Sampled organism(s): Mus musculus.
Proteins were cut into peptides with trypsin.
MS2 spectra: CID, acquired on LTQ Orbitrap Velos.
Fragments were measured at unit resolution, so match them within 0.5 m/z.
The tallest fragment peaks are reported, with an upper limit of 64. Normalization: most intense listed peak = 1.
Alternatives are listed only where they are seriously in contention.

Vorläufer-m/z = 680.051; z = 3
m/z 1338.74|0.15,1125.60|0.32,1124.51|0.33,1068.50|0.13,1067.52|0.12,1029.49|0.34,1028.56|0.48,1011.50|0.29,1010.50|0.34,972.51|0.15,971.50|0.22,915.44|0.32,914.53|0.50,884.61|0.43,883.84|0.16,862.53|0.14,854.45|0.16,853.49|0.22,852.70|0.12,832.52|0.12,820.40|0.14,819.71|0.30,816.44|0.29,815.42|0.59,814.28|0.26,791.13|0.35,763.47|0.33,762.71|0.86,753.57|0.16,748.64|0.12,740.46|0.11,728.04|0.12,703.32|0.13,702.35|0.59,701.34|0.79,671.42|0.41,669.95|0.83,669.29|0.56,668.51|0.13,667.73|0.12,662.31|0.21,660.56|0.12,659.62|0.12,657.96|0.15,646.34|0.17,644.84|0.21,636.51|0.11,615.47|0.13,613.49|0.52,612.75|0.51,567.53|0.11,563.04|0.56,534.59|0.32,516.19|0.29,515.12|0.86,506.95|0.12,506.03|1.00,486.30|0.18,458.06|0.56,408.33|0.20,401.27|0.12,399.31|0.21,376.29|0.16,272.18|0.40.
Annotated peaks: 272.18 is y2, 401.27 is y3, 458.06 is y4, 515.12 is y5, 701.34 is y6, 814.28 is y7, 1010.50 is y9, 1067.52 is y10, 534.59 is y10^2, 1124.51 is y11, 563.04 is y11^2, 615.47 is b4, 815.42 is b6, 914.53 is b7, 971.50 is b8, 1028.56 is b9, 762.71 is b13^2, 791.13 is b14^2, 819.71 is b15^2, 883.84 is b16^2, 753.57 is b13-H2O^2, 506.03 is y9^2 or b9-H2O^2, 612.75 is b11^2 or y12^2, 669.29 is b12^2 or y13^2, 516.19 is y5 isotope, 816.44 is b6 isotope, 915.44 is b7 isotope, 972.51 is b8 isotope, 1029.49 is b9 isotope
Proposed sequence: (tmt)-ASLNSLVGGPVIWGGEPR
Certainty: firm
Next best: none in contention
PTMs: a TMT 6/10/11-plex tag on the N-terminus; Molecular formula: C89[13C]4H149N24[15N]O26; Monoisotopic mass: 2037.1210 Da; Share of listed intensity explained: 61%; Cleavages seen: 11 of 17; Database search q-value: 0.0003; Precursor neutral mass: 2037.131 Da; Stretches of unproven order: A1-N4, S5-L6, P10-V11, P17-R18